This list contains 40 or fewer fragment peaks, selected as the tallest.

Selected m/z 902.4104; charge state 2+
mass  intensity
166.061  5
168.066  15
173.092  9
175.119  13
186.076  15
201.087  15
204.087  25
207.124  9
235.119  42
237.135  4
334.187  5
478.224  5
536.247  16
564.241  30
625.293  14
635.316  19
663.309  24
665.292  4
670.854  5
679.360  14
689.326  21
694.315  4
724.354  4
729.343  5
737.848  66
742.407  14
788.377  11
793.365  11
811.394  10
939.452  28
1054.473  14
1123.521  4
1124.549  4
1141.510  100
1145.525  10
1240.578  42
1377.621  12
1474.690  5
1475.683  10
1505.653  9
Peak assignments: a2 = 173.092 | y1 = 175.119 | b2 = 201.087 | internal PH-CO = 207.124 | internal PH = 235.119 | internal HV = 237.135 | internal PHV = 334.187 | y4 = 478.224 | a5 = 536.247 | b5 = 564.241 | y5 = 625.293 | a6 = 635.316 | b6 = 663.309 | y12²⁺ = 689.326 | y6 = 724.354 | y13²⁺ = 737.848 | y14-H2O²⁺ = 793.365 | y7 = 811.394 | y8 = 939.452 | y9 = 1054.473 | y10 = 1141.510 | y11 = 1240.578 | y13 = 1474.690
Best hit: AEEPHVSDQSVFSSER
ID confidence: confident
Chemical formula: C75H114N22O30; Monoisotopic mass: 1802.8071 Da; Matched intensity: 75%; Bonds covered: 12 of 15; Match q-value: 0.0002; Protein: Solute carrier family 25 member 3 (Tmpo, A0A8I6AFR4); Organism: Rattus norvegicus

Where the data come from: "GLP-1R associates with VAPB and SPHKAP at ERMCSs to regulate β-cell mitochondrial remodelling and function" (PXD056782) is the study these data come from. Sample organism: Rattus norvegicus. Conditions of this sample: material: beta cell line (insulinoma cells); extract: anti-FLAG co-immunoprecipitate, on-bead tryptic digest. Peptides were produced with trypsin as the protease. The measurements used Q Exactive as the mass spectrometer and HCD for fragmentation.